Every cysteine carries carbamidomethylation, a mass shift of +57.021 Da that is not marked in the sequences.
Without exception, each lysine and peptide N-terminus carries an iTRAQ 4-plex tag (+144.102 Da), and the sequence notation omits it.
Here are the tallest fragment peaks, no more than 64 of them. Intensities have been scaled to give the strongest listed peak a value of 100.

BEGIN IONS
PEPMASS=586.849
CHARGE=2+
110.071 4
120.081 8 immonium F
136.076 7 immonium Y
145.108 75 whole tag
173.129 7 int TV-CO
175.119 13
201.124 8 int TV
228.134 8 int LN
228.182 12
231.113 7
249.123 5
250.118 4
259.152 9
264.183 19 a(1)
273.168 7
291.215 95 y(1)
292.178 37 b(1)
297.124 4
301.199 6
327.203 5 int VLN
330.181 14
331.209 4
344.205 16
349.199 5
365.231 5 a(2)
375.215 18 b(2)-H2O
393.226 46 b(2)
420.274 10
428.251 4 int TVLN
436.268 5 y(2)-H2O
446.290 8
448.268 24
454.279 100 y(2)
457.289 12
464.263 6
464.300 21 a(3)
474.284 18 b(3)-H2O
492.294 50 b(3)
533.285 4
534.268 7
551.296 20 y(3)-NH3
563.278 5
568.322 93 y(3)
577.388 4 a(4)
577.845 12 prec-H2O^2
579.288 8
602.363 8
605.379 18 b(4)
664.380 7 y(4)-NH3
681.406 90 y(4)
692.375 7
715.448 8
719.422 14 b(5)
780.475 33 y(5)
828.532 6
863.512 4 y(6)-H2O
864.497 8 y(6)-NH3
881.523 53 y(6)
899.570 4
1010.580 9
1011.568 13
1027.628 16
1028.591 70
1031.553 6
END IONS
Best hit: FTVLNYK (confidence 0.99)
Chemical formula: C51[13C]6H89N11[15N]2O13; Theoretical neutral mass: 1171.6845 Da; Intensity explained: 73%; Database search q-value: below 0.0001; From protein: Prostaglandin reductase 2 (Ptgr2, Q8VDQ1); Organism: Mus musculus; Order taken from the database: none

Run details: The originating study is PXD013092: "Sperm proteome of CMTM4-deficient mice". Source species: Mus musculus. Recorded for this sample: material: sperm; itraq mix: Cmtm4 knockout and wild type. enzyme=trypsin. Data acquired on Q Exactive.